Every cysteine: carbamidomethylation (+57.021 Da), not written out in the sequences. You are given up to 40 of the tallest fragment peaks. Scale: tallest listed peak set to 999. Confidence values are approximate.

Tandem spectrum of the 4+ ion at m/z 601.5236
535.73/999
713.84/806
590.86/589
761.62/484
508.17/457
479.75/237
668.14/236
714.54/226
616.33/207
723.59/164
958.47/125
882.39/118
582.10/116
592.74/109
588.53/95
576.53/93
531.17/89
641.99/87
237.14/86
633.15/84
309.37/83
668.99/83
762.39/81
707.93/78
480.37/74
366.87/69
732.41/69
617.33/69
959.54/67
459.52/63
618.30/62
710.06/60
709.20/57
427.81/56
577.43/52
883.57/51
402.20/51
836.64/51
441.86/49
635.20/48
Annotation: 732.41 = y6+, 366.87 = y6++, 958.47 = y8+ +PE, 479.75 = y8++, 761.62 = y13++, 508.17 = y13+++, 635.20 = y16+++ +DEH, 668.14 = y17+++ +V, 713.84 = y18+++ +H, 402.20 = b3+ +TYH, 616.33 = b5+ +VD, 882.39 = b7+ +EH, 441.86 = b7++, 641.99 = b11++, 723.59 = b12++ +Y, 836.64 = b14++ +PE, 237.14 = a2+, 590.86 = y15-H2O+++ or b10++, 714.54 = b12-H2O++ or y6-H2O+, 883.57 = b7+ isotope, 959.54 = y8+ isotope
Leading candidate: TYHVDEHPSDTYPEDDKNIK [99%]
Modifications: none
Precursor mass error: -0.4 ppm

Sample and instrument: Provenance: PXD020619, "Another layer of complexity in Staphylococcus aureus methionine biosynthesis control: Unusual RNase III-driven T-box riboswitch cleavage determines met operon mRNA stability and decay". Taxonomy: Staphylococcus aureus subsp. aureus str. Newman. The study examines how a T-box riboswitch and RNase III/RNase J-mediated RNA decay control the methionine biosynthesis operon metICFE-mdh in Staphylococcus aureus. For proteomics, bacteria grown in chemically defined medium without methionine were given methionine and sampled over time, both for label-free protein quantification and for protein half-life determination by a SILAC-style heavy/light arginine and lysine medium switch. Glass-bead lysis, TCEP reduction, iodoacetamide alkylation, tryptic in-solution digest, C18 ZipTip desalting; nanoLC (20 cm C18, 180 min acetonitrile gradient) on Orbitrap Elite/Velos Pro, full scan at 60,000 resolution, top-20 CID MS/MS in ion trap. The sample: strain: Newman; material: cells; medium: chemically defined medium without methionine; treatment: methionine addition after methionine deprivation; dose: 10 mM methionine; time: 240 min after methionine addition; method: Orbitrap Elite, label-free. The enzyme used for digestion was trypsin. The fragmentation method was CID. Low-resolution MS/MS; allow 0.5 m/z on fragment masses.